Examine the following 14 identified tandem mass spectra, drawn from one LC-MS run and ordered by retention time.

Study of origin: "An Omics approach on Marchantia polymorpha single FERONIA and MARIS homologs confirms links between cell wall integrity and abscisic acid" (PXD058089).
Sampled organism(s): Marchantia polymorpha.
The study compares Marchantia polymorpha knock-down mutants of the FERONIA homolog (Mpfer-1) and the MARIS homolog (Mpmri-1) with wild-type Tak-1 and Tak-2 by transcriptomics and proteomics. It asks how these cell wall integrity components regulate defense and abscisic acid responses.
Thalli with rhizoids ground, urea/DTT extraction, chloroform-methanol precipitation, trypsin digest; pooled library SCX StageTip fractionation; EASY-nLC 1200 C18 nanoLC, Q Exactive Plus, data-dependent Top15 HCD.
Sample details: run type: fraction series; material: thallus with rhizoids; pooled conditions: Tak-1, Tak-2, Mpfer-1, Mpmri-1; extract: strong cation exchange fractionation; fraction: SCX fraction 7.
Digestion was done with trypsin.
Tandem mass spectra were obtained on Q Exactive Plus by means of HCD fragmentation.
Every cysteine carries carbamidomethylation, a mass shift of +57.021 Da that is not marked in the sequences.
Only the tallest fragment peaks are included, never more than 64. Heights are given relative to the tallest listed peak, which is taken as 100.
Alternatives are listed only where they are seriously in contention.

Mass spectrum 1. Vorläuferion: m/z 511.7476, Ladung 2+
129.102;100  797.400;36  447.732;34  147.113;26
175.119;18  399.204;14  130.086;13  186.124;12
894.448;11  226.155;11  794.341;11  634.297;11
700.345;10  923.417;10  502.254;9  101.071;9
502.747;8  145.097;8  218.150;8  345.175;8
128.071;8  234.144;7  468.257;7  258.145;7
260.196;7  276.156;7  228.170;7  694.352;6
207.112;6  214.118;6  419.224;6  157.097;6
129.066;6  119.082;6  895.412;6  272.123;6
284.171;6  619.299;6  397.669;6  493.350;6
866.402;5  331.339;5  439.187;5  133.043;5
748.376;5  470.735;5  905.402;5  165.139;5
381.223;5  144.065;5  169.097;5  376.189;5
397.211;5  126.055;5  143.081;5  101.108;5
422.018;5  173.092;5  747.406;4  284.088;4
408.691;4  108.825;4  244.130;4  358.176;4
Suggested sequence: VGDGPESPHK, probability 99%
Peak assignments:
129.102	a(2)
147.113	y(1)
130.086	y(1)-NH3
923.417	y(9)
468.257	y(4)
694.352	y(6)
157.097	b(2)
272.123	b(3)
284.171	y(2)
866.402	y(8)
905.402	y(9)-H2O
381.223	y(3)
376.189	y(7)^2
101.108	imm K
244.130	a(3)
Likely co-fragmented peptide: KPPPTPEEK/2 at m/z 511.78, with b(2) 226.155, y(2) 276.156, y(6) 700.345, b(7) 747.406, y(7) 797.400, y(8) 894.448

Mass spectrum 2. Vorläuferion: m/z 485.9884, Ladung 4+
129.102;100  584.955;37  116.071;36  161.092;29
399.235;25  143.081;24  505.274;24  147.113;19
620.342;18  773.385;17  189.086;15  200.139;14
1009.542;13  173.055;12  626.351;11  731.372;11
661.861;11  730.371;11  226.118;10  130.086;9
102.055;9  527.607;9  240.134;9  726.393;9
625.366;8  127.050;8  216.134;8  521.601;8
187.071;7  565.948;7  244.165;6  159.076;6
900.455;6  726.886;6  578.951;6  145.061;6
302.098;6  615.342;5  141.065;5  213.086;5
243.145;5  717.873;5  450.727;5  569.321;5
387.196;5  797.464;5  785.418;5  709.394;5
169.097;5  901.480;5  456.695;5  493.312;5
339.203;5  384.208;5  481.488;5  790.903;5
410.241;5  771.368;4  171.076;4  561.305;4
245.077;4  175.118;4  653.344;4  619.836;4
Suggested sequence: STGDEEANKPDAPRPTQK, probability 99%
Peak assignments:
129.102	y(1)-H2O
584.955	y(16)^3
161.092	a(2)
399.235	y(7)^2
505.274	y(9)^2
147.113	y(1)
189.086	b(2)
1009.542	y(9)
626.351	y(11)^2
661.861	y(12)^2
130.086	y(1)-NH3
102.055	imm E
527.607	y(14)^3
565.948	y(15)^3
302.098	internal GDE
717.873	y(13)-NH3^2
569.321	y(10)^2
797.464	y(7)
709.394	y(6)-NH3
481.488	p-H2O^4
790.903	y(14)^2
171.076	b(2)-H2O
653.344	y(12)-NH3^2

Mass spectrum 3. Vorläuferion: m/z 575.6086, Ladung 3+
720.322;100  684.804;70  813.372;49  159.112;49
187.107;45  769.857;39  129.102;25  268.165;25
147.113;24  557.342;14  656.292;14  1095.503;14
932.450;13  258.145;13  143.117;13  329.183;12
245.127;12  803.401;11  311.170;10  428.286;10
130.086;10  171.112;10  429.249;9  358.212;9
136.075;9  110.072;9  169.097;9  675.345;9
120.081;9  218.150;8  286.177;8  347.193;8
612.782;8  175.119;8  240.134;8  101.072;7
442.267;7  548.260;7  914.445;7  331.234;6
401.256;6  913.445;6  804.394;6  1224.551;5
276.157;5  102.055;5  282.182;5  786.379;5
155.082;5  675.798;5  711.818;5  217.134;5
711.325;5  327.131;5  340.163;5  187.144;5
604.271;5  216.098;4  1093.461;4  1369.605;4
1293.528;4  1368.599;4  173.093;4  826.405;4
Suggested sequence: VSVAGSEYEQGRDAEK, probability 99%
Peak assignments:
720.322	y(13)^2
684.804	y(12)^2
813.372	y(15)^2
159.112	a(2)
187.107	b(2)
769.857	y(14)^2
129.102	y(1)-H2O
268.165	b(3)-H2O
147.113	y(1)
656.292	y(11)^2
1095.503	y(9)
932.450	y(8)
258.145	y(2)-H2O
143.117	internal VA-CO
329.183	y(3)-H2O
803.401	y(7)
130.086	y(1)-NH3
171.112	internal VA
136.075	imm Y
169.097	b(2)-H2O
675.345	y(6)
286.177	b(3)
347.193	y(3)
612.782	y(10)^2
101.072	imm Q
548.260	y(9)^2
1224.551	y(10)
276.157	y(2)
102.055	imm E
786.379	y(7)-NH3
675.798	y(12)-H2O^2
711.818	y(13)-NH3^2
711.325	y(13)-H2O^2
604.271	y(10)-NH3^2
216.098	internal AGS
1369.605	y(12) M+1
1368.599	y(12)

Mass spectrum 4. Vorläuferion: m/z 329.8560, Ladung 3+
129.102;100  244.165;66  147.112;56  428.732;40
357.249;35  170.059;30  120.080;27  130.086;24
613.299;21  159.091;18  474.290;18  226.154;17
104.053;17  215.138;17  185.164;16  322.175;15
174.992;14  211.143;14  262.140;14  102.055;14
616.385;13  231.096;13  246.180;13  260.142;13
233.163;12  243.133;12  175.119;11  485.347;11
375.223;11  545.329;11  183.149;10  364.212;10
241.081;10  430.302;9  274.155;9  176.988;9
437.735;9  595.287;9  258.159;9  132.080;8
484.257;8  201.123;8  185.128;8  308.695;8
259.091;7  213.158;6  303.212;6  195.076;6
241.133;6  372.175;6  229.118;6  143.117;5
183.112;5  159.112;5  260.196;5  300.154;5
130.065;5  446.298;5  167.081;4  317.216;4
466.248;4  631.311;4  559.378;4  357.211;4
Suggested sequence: LEEMKLPK, probability 99%
Peak assignments:
129.102	y(1)-H2O
244.165	y(2)
147.112	y(1)
428.732	y(7)-H2O^2
357.249	y(3)
130.086	y(1)-NH3
613.299	b(5)-H2O
226.154	y(2)-H2O
104.053	imm M
215.138	a(2)
102.055	imm E
616.385	y(5)
243.133	b(2)
485.347	y(4)
364.212	y(6)-H2O^2
437.735	y(7)^2
308.695	y(5)^2
372.175	b(3)
631.311	b(5)

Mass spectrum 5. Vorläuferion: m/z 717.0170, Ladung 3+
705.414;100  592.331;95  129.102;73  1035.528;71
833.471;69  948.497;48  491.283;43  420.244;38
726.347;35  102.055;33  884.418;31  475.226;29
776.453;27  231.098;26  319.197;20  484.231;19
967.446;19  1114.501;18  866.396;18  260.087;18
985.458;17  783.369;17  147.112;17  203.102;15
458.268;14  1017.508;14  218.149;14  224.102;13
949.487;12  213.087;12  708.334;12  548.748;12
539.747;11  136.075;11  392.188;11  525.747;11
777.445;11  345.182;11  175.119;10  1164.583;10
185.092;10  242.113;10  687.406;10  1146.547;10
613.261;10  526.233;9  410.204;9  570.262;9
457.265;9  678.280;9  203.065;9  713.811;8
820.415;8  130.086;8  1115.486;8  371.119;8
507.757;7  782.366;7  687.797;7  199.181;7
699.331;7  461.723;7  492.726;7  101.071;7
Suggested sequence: KYSM[Oxidation]SLGTTESDGALTATTAK, probability 99%
Peak assignments:
705.414	y(7)
592.331	y(6)
129.102	y(1)-H2O
1035.528	y(11)
833.471	y(9)
948.497	y(10)
491.283	y(5)
420.244	y(4)
726.347	b(6)
102.055	imm E
884.418	b(8)
776.453	y(8)
231.098	internal TE
319.197	y(3)
484.231	b(9)-H2O^2
967.446	b(9)-H2O
1114.501	b(10)
866.396	b(8)-H2O
260.087	internal SDG
985.458	b(9)
783.369	b(7)
147.112	y(1)
203.102	internal TT
1017.508	y(11)-H2O
218.149	y(2)
213.087	internal TE-H2O
708.334	b(6)-H2O
548.748	b(10)-H2O^2
136.075	imm Y
392.188	b(7)^2
1164.583	y(12)
185.092	internal TT-H2O
687.406	y(7)-H2O
1146.547	y(12)-H2O
613.261	b(5)
526.233	b(4)
203.065	internal SD
713.811	b(14)-H2O^2
820.415	b(8)-CH4SO
130.086	y(1)-NH3

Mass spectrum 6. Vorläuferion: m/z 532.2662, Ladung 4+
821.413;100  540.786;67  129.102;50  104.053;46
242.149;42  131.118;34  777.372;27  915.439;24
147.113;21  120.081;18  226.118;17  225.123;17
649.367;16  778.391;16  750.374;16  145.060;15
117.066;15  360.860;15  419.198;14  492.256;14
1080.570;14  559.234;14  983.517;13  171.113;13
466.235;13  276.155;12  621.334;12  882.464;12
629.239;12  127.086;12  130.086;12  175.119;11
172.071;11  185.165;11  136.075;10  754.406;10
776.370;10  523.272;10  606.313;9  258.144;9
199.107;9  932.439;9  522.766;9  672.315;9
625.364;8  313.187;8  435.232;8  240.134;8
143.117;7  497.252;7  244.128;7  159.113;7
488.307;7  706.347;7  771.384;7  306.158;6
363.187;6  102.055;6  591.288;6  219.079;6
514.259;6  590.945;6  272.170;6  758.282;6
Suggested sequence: GSVIKEDADMPTQEHLVEK, probability 99%
Peak assignments:
540.786	y(9)^2
129.102	y(1)-H2O
104.053	imm M
915.439	b(9)
147.113	y(1)
226.118	b(3)-H2O
145.060	b(2)
117.066	a(2)
360.860	y(9)^3
492.256	y(8)^2
1080.570	y(9)
983.517	y(8)
276.155	y(2)
882.464	y(7)
130.086	y(1)-NH3
754.406	y(6)
258.144	y(2)-H2O
625.364	y(5)
313.187	y(5)^2
244.128	b(3)
488.307	y(4)
706.347	internal PTQEHL
102.055	imm E

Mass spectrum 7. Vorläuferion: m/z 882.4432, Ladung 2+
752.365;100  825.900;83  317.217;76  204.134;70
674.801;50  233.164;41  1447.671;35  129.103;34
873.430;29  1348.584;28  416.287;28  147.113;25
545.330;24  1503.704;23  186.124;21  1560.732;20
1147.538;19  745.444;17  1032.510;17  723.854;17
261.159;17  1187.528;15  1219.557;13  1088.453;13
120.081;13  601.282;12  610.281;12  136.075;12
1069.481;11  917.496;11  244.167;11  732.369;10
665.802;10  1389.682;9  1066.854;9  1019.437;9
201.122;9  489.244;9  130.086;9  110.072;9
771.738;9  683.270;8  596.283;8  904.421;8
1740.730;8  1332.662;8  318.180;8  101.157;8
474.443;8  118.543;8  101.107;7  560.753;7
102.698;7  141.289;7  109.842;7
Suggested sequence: IFGGGGKDDGDTVEVLGK, probability 99%
Peak assignments:
752.365	y(16)^2
825.900	y(17)^2
317.217	y(3)
204.134	y(2)
674.801	b(14)^2
233.164	a(2)
1447.671	b(15)
129.103	y(1)-H2O
873.430	p-H2O^2
1348.584	b(14)
416.287	y(4)
147.113	y(1)
545.330	y(5)
1503.704	y(16)
186.124	y(2)-H2O
1560.732	b(16)
1147.538	y(11)
745.444	y(7)
1032.510	y(10)
723.854	y(15)^2
261.159	b(2)
1219.557	b(13)
120.081	imm F
601.282	b(13)-H2O^2
610.281	b(13)^2
917.496	y(9)
732.369	b(8)
665.802	b(14)-H2O^2
1389.682	y(14)
1019.437	b(11)
201.122	internal TV
489.244	b(6)
130.086	y(1)-NH3
904.421	b(10)
1332.662	y(13)
318.180	b(3)
101.107	imm K
560.753	b(12)^2

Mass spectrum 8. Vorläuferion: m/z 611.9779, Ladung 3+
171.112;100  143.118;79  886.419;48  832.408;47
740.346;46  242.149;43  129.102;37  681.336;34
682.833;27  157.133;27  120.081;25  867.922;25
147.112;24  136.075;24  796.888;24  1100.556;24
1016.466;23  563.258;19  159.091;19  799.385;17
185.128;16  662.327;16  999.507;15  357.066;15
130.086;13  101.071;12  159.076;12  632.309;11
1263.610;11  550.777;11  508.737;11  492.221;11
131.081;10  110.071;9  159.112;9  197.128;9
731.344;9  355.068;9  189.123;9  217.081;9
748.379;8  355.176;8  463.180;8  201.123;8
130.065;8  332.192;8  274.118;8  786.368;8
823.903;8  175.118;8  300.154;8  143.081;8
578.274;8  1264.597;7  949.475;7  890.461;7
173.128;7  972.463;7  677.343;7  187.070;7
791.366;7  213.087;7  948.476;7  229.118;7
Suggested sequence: VAALDTYTISHVACGQK, probability 99%
Peak assignments:
171.112	b(2)
143.118	a(2)
886.419	y(8)
832.408	y(15)^2
740.346	y(13)^2
242.149	b(3)
129.102	y(1)-H2O
682.833	y(12)^2
157.133	internal AL-CO
867.922	y(16)^2
147.112	y(1)
136.075	imm Y
796.888	y(14)^2
1100.556	y(10)
563.258	y(5)
799.385	y(7)
185.128	internal AL
662.327	y(6)
999.507	y(9)
130.086	y(1)-NH3
101.071	imm Q
632.309	y(11)^2
1263.610	y(11)
550.777	y(10)^2
492.221	y(4)
110.071	imm H
731.344	y(13)-H2O^2
217.081	internal DT
201.123	internal IS
332.192	y(3)
300.154	internal ALD
143.081	internal AA
173.128	internal IS-CO
229.118	internal LD

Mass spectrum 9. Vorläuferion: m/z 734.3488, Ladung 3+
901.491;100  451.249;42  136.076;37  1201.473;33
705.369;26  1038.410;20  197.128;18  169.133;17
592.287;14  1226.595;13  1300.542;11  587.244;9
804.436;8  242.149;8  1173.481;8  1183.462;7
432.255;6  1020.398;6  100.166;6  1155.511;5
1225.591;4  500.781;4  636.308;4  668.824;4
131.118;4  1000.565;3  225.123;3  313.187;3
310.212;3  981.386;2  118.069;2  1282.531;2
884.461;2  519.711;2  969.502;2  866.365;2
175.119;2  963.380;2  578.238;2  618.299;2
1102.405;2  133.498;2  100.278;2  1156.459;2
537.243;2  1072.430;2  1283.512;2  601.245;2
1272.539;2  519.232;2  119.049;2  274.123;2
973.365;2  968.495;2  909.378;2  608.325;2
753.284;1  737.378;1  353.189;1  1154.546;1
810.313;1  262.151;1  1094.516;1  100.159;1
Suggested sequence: EVGNHVDDDGYVPVICGLSR, probability 99%
Peak assignments:
901.491	y(8)
451.249	y(8)^2
136.076	imm Y
1201.473	b(11)
705.369	y(6)
1038.410	b(10)
197.128	internal VP
169.133	internal VP-CO
592.287	y(5)
1300.542	b(12)
804.436	y(7)
1173.481	a(11)
1183.462	b(11)-H2O
432.255	y(4)
1020.398	b(10)-H2O
500.781	y(9)^2
636.308	b(6)
1000.565	y(9)
310.212	internal PVI
981.386	b(9)
1282.531	b(12)-H2O
884.461	y(8)-NH3
519.711	b(10)^2
866.365	b(8)
175.119	y(1)
963.380	b(9)-H2O
618.299	b(6)-H2O
537.243	b(5)
1283.512	b(12)-NH3
601.245	b(11)^2
1272.539	a(12)
519.232	b(5)-H2O
274.123	internal IC
353.189	y(6)^2
262.151	y(2)

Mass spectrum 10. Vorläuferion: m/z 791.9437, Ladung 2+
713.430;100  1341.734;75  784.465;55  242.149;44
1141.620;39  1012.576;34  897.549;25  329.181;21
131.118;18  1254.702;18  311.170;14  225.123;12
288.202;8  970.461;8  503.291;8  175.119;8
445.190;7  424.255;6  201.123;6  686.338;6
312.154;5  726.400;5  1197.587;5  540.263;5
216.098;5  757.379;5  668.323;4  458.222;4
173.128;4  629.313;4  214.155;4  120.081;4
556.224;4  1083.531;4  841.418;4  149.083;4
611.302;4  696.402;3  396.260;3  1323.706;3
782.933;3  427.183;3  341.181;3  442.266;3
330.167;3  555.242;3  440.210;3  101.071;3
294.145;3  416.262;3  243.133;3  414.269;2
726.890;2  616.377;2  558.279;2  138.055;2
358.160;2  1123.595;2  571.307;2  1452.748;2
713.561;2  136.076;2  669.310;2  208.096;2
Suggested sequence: IQSLEDLAPLSQLR, probability 99%
Peak assignments:
713.430	y(6)
1341.734	y(12)
784.465	y(7)
242.149	b(2)
1141.620	y(10)
1012.576	y(9)
897.549	y(8)
329.181	b(3)
1254.702	y(11)
311.170	b(3)-H2O
225.123	b(2)-NH3
288.202	y(2)
503.291	y(4)
175.119	y(1)
445.190	internal SLED
424.255	b(4)-H2O
201.123	internal SL
686.338	b(6)
312.154	b(3)-NH3
726.400	y(13)-H2O^2
216.098	internal QS
668.323	b(6)-H2O
458.222	internal QSLE
173.128	internal SL-CO
214.155	a(2)
696.402	y(6)-NH3
782.933	p-H2O^2
442.266	b(4)
330.167	internal SLE
101.071	imm Q
416.262	y(3)
243.133	internal LE
414.269	a(4)
726.890	y(13)-NH3^2
616.377	y(5)
358.160	internal LED
571.307	b(5)
669.310	b(6)-NH3

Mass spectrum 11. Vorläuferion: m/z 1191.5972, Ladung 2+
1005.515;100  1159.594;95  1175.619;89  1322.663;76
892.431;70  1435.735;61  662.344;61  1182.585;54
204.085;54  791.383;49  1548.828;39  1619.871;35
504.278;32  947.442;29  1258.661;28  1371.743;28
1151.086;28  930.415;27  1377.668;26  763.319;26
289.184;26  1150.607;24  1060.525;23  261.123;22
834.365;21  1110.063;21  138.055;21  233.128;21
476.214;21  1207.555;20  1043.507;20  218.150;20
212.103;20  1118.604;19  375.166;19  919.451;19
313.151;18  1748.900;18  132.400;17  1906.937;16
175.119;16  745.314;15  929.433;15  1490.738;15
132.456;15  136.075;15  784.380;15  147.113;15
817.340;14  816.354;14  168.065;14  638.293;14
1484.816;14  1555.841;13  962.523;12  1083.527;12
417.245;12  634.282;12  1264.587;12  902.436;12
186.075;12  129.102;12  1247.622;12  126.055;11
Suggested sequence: YPNTGTEALLM[Oxidation]GILTEGTSQAAK, probability 99%
Peak assignments:
1005.515	y(10)
1159.594	p-CH4SO^2
1175.619	y(12)
1322.663	y(13)
892.431	y(9)
1435.735	y(14)
662.344	y(7)
1182.585	p-H2O^2
791.383	y(8)
1548.828	y(15)
1619.871	y(16)
504.278	y(5)
947.442	b(9)
1258.661	y(13)-CH4SO
1371.743	y(14)-CH4SO
930.415	b(9)-NH3
1377.668	b(13)
763.319	b(7)
289.184	y(3)
1060.525	b(10)
261.123	b(2)
834.365	b(8)
1110.063	y(22)^2
233.128	a(2)
476.214	b(4)
1207.555	b(11)
1043.507	b(10)-NH3
218.150	y(2)
212.103	internal PN
1118.604	y(11)
375.166	b(3)
919.451	a(9)
313.151	internal PNT
1748.900	y(17)
745.314	b(7)-H2O
929.433	b(9)-H2O
1490.738	b(14)
136.075	imm Y
147.113	y(1)
817.340	b(8)-NH3
816.354	b(8)-H2O
417.245	y(4)
634.282	b(6)
1264.587	b(12)
129.102	y(1)-H2O

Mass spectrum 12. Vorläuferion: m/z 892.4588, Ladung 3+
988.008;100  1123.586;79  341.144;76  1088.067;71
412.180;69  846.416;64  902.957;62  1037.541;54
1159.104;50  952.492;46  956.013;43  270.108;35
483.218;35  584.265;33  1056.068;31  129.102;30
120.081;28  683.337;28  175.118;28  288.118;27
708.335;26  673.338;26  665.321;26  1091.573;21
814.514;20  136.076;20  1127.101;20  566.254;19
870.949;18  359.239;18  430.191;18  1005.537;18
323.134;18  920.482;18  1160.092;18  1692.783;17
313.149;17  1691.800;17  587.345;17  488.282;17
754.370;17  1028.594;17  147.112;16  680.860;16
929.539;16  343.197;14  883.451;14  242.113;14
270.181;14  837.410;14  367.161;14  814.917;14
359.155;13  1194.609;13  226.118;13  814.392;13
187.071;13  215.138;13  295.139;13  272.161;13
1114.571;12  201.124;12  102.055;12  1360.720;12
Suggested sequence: EGTAAATVAVLSEDM[Oxidation]NAVDKVVELAR, probability 99%
Peak assignments:
988.008	y(18)^2
1123.586	y(21)^2
341.144	b(4)-H2O
1088.067	y(20)^2
412.180	b(5)-H2O
846.416	y(15)^2
902.957	y(16)^2
1037.541	y(19)^2
1159.104	y(22)^2
952.492	y(17)^2
956.013	y(18)-CH4SO^2
270.108	b(3)-H2O
483.218	b(6)-H2O
584.265	b(7)-H2O
1056.068	y(20)-CH4SO^2
683.337	b(8)-H2O
175.118	y(1)
288.118	b(3)
814.514	y(7)
1127.101	y(22)-CH4SO^2
359.239	y(3)
430.191	b(5)
587.345	y(5)
488.282	y(4)
754.370	b(9)-H2O
680.860	y(12)^2
929.539	y(8)
343.197	internal VDK
270.181	internal VAV
837.410	y(15)-H2O^2
359.155	b(4)
187.071	b(2)
272.161	internal ATV
1114.571	y(21)-H2O^2
201.124	internal TV
102.055	a(1)
1360.720	y(12)

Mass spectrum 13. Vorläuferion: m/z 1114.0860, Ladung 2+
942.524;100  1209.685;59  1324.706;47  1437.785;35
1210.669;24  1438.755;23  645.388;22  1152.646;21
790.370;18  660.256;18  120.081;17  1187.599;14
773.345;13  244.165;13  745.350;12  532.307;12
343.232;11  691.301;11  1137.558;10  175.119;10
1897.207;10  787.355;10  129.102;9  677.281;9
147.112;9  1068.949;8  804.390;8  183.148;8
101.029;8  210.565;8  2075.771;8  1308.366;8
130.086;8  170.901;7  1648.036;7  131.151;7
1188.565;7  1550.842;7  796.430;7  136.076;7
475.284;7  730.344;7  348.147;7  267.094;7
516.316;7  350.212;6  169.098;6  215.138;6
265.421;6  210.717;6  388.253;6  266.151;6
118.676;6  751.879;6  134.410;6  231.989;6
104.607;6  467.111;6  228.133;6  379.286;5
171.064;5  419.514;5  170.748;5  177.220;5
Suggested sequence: VDFSNNLLDGPIPAELGSLQK, probability 99%
Peak assignments:
942.524	y(9)
1209.685	y(12)
1324.706	y(13)
1437.785	y(14)
645.388	y(6)
1152.646	y(11)
790.370	b(7)
660.256	b(6)-NH3
120.081	imm F
773.345	b(7)-NH3
532.307	y(5)
129.102	y(1)-H2O
677.281	b(6)
147.112	y(1)
130.086	y(1)-NH3
475.284	y(4)
169.098	internal PA
388.253	y(3)
228.133	internal NL

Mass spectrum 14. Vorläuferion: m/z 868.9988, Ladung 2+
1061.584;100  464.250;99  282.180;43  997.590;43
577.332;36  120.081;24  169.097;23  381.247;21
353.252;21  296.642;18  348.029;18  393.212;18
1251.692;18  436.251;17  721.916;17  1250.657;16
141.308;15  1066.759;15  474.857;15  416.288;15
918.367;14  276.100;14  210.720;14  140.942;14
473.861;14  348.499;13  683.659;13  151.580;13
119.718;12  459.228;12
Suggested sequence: [Gln->pyro-Glu]-QALPALVPM[Oxidation]LLETLTK, probability 90%
Peak assignments:
1061.584	y(9)
464.250	b(5)
282.180	internal ALP
997.590	y(9)-CH4SO
577.332	b(6)
381.247	internal PALV
393.212	b(4)